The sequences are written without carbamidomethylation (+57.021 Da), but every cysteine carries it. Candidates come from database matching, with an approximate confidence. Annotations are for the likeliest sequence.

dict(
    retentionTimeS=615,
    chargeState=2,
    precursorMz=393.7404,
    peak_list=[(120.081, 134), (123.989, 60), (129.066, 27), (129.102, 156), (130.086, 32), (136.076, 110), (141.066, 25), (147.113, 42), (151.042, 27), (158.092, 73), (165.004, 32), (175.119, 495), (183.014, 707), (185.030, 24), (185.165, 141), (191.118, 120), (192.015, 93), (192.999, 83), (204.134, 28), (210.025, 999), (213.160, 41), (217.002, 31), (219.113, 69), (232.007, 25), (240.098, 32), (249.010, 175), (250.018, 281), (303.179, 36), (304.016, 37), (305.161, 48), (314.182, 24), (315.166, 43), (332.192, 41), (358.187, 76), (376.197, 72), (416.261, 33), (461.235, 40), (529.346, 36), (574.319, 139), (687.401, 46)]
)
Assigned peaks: y1 +K 147.113, y2 +G 204.134, y3 +Q 332.192, y4 +E 461.235, y5 +L 574.319, y6 +L 687.401, b2 +VL 213.160, y1-H2O 129.102, y1-NH3 130.086, y3-H2O 314.182, y3-NH3 315.166, a2 185.165
Candidate peptides:
1. VLLEQGK - probable
Mods: none; Chemical formula: C35H63N9O11; Backbone bonds with an ion: 6 of 6; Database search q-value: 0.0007; From protein: Citrate synthase, mitochondrial (CS, O75390); Protein positions: 387-393; Order taken from the database: none

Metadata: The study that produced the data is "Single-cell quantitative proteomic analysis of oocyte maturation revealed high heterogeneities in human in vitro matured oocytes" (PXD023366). Species: Homo sapiens. Single oocytes lysed in RapiGest, reduced with DTT, alkylated with iodoacetamide, digested with trypsin, desalted on StageTips; label-free LC-MS/MS on a Q Exactive HF. Conditions of this sample: material: oocyte (single cell); time: metaphase II; treatment: in vivo maturation. The digest was prepared with trypsin. The fragmentation method was HCD, and the measurements were made on Q Exactive HF.